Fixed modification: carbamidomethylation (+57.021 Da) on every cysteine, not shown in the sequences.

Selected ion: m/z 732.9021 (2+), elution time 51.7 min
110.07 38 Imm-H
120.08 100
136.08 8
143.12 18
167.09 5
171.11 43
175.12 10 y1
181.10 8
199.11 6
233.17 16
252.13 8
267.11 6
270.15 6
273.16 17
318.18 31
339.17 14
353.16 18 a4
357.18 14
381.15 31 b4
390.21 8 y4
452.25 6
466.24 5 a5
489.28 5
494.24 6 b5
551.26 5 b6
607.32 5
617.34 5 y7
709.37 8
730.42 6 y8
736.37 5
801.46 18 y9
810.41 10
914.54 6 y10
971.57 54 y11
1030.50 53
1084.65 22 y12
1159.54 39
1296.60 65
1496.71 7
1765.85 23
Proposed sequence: DAGHIGIALLGGGTGR, firm, 99%
Modifications: none | Precursor mass error: +3.5 ppm | Intensity explained: 30% | Cleavages seen: 8 of 15 | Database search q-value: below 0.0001
Looks chimeric with: VAFIPTASIHEGYTGYVGSAR (3+, m/z 732.71): b2 171.11, b3 318.18, y5 489.28, y7 709.37, y8 810.41, y10 1030.50, y11 1159.54, y12 1296.60, y14 1496.71, y17 1765.85

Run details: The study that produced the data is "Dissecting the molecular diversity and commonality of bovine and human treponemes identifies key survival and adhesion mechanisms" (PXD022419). Sample details: material: cell pellet. Peptides were generated by digestion with trypsin. Instrument | Q Exactive.